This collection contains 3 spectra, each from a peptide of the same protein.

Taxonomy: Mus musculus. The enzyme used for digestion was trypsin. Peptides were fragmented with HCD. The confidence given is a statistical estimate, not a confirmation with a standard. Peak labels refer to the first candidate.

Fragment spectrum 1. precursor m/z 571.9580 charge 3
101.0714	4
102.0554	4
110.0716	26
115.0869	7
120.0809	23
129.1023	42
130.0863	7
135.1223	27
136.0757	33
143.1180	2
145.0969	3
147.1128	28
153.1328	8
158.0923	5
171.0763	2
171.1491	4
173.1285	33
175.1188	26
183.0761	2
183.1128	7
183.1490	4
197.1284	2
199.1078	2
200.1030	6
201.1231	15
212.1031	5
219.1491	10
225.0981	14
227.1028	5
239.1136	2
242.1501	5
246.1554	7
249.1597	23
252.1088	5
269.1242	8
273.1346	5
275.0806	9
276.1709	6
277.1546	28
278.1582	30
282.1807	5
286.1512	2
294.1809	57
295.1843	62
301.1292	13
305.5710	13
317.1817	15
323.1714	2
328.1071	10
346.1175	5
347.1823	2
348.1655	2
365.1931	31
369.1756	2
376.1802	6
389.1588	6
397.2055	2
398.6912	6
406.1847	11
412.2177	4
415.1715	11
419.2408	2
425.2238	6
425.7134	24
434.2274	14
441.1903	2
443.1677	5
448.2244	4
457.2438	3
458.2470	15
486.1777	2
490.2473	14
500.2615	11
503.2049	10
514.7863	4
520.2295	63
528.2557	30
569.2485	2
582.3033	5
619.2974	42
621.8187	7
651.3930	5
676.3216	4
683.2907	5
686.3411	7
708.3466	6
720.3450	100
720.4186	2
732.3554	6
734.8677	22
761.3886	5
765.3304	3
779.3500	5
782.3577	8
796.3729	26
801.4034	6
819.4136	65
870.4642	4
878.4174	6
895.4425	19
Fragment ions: y1+ = 175.12 | y2+ = 246.16 | y3+ = 406.18 | y4+ = 520.23 | y5+ = 619.30 | y6+ = 720.35 | y7+ = 819.41 | b3+ = 365.19 | b4+ = 528.26 | b7+ = 796.37 | b7++ = 398.69 | b8+ = 895.44 | b8++ = 448.22 | y1-NH3+ = 158.09 | y3-NH3+ = 389.16 | y4-NH3+ = 503.20 | y7-H2O+ = 801.40 | b3-H2O+ = 347.18 | b3-NH3+ = 348.17 | b7-NH3+ = 779.35 | b8-NH3+ = 878.42 | a4+ = 500.26 | int(VT-CO) = 173.13 | int(VT-H2O) = 183.11 | int(VT) = 201.12 | int(PN) = 212.10 | int(NH) = 252.11 | int(PNG) = 269.12 | int(HY-CO) = 273.13 | int(NC[+57.0215]) = 275.08 | int(HY) = 301.13 | int(NC[+57.0215]A) = 346.12 | int(NHY) = 415.17 | H immonium = 110.07 | Y immonium = 136.08
Shortlist: {"INHYPNGVVTVNC[+57.0215]AR": 0.90}

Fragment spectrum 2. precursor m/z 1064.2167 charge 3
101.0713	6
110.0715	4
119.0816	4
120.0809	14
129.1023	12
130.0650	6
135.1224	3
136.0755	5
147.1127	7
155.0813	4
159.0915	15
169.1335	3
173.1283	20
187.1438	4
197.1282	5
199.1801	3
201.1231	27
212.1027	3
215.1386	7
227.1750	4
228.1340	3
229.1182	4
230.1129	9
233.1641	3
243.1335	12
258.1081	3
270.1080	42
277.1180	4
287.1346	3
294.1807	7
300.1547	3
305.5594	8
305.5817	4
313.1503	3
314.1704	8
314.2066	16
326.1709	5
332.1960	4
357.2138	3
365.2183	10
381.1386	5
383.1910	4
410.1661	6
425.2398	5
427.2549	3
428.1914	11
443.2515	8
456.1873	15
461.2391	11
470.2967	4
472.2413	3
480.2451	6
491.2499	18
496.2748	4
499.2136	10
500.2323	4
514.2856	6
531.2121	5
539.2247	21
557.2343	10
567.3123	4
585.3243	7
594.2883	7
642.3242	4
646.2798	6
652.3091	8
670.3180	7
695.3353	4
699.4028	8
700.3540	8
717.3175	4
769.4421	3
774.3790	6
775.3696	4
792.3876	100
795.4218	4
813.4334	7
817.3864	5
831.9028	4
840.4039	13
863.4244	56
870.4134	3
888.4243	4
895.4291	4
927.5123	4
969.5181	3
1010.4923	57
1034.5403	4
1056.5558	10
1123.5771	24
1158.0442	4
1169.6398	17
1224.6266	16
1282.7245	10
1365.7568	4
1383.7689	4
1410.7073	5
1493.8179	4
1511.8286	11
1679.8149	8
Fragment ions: y1+ = 147.11 | y2+ = 294.18 | y3+ = 365.22 | y4+ = 480.25 | y5+ = 594.29 | y6+ = 695.34 | y7+ = 792.39 | y8+ = 863.42 | y9+ = 1010.49 | y10+ = 1123.58 | y11+ = 1224.63 | y12+ = 1410.71 | y15+ = 1679.81 | y15++ = 840.40 | b2+ = 201.12 | b3+ = 314.21 | b4+ = 443.25 | b5+ = 514.29 | b6+ = 585.32 | b7+ = 700.35 | b8+ = 813.43 | b10+ = 1056.56 | b11+ = 1169.64 | b12+ = 1282.72 | b13+ = 1383.77 | b14+ = 1511.83 | b19++ = 1034.54 | y1-H2O+ = 129.10 | y7-H2O+ = 774.38 | y16-H2O++ = 895.43 | b4-H2O+ = 425.24 | b5-H2O+ = 496.27 | b6-H2O+ = 567.31 | b8-H2O+ = 795.42 | b13-H2O+ = 1365.76 | b14-H2O+ = 1493.82 | a2+ = 173.13 | int(PG) = 155.08 | int(LT-CO) = 187.14 | int(LT-H2O) = 197.13 | int(LL-CO) = 199.18 | int(TQ-H2O) = 212.10 | int(LT) = 215.14 | int(LL) = 227.18 | int(DL) = 229.12 | int(TQ) = 230.11 | int(LE) = 243.13 | int(AAD) = 258.11 | int(PGD) = 270.11 | int(ADL) = 300.15 | int(PTN) = 313.15 | int(LEA) = 314.17 | int(LFA) = 332.20 | int(DLK) = 357.21 | int(LLEA) = 427.25 | int(PGDW) = 456.19 | int(LKDL) = 470.30 | int(DLKD) = 472.24 | int(PTNDA) = 499.21 | int(PGDWT) = 557.23 | int(PTNDAF) = 646.28 | int(PGDWTL) = 670.32 | Q immonium = 101.07 | F immonium = 120.08 | W immonium = 159.09
Shortlist: {"SLLEAADLKDLLTQPGDWTLFAPTNDAFK": 0.99}

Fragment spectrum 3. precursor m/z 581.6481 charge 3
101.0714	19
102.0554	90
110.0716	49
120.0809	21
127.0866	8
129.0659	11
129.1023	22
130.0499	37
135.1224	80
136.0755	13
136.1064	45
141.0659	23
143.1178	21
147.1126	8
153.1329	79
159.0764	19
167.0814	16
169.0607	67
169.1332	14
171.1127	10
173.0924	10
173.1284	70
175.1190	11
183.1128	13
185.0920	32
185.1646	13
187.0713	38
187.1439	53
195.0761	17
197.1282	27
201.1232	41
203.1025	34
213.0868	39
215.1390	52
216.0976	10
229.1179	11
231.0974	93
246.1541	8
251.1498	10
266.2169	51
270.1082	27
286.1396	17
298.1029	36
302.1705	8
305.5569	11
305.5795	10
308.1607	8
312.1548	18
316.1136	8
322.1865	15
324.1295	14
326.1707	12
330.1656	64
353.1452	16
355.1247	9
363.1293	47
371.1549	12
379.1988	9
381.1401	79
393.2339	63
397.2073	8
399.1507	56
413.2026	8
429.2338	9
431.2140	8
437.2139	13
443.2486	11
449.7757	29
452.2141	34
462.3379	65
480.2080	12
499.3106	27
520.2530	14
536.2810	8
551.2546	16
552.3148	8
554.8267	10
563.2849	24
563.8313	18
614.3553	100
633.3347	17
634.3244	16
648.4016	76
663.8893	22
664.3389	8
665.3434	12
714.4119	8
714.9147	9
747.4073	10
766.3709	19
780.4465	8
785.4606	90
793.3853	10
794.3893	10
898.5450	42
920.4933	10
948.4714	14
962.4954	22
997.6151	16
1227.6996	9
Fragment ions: y1+ = 153.13 | y2+ = 266.22 | y4+ = 462.34 | y6+ = 648.40 | y7+ = 785.46 | y7++ = 393.23 | y8+ = 898.55 | y8++ = 449.78 | y9+ = 997.62 | y9++ = 499.31 | y10++ = 563.83 | y11+ = 1227.70 | y11++ = 614.36 | y12++ = 663.89 | y13++ = 714.41 | b2+ = 187.07 | b3+ = 316.11 | y1-H2O+ = 135.12 | y1-NH3+ = 136.11 | y10-H2O++ = 554.83 | b2-H2O+ = 169.06 | b3-H2O+ = 298.10 | b4-H2O+ = 399.15 | a1+ = 102.06 | a2+ = 159.08 | int(PV-CO) = 169.13 | int(TV-CO) = 173.13 | int(TV-H2O) = 183.11 | int(PV) = 197.13 | int(TV) = 201.12 | int(ET-CO) = 203.10 | int(ET-H2O) = 213.09 | int(EV) = 229.12 | int(ET) = 231.10 | int(IH) = 251.15 | int(TVT) = 302.17 | int(EPV-H2O) = 308.16 | int(ETV-H2O) = 312.15 | int(HGE) = 324.13 | int(EPV) = 326.17 | int(ETV) = 330.17 | int(VTEV) = 429.23 | int(ETVT) = 431.21 | int(IHGE) = 437.21 | int(TEVI) = 443.25 | H immonium = 110.07 | y13++ 13C = 714.91
Shortlist: {"EGETVTEVIHGEPVIK[+6.0201]": 0.99}

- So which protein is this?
  Periostin (Postn, Q62009).

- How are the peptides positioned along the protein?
  INHYPNGVVTVNCAR (198-212), SLLEAADLKDLLTQPGDWTLFAPTNDAFK (516-544), EGETVTEVIHGEPVIK (718-733).

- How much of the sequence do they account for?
  Covered: 60 of 838 residues = 7%.